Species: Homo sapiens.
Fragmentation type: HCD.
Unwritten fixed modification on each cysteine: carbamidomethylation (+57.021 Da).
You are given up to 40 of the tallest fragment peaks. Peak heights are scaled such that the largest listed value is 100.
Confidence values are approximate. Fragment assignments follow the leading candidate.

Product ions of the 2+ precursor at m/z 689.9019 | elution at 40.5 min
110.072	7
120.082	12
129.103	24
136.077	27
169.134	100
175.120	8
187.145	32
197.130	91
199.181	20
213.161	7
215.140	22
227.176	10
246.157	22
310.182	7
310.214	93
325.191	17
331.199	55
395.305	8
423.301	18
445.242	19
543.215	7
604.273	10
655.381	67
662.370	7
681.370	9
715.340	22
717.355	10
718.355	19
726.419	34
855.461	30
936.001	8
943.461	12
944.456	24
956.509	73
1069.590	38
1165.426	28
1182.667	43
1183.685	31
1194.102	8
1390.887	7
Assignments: y3 = 331.20 | y4 = 445.24 | y6 = 655.38 | y7 = 726.42 | y8 = 855.46 | y9 = 956.51 | y10 = 1069.59 | b2 = 197.13 | b3 = 310.21 | b4 = 423.30 | y1-H2O = 129.10 | a2 = 169.13 | a4 = 395.31 | internal LT-CO = 187.15 | internal LL-CO = 199.18 | internal VL = 213.16 | internal LT = 215.14 | internal LL = 227.18 | internal PLN = 325.19
Sequence: PVLLTEAPLNPSK
Est. probability: 0.99
Mods: none; Formula: C63H107N15O19; Backbone bonds with an ion: 8 of 12; From protein: Beta-centractin (ACTR1B, P42025); Location: 107-119; Protein's organism: Homo sapiens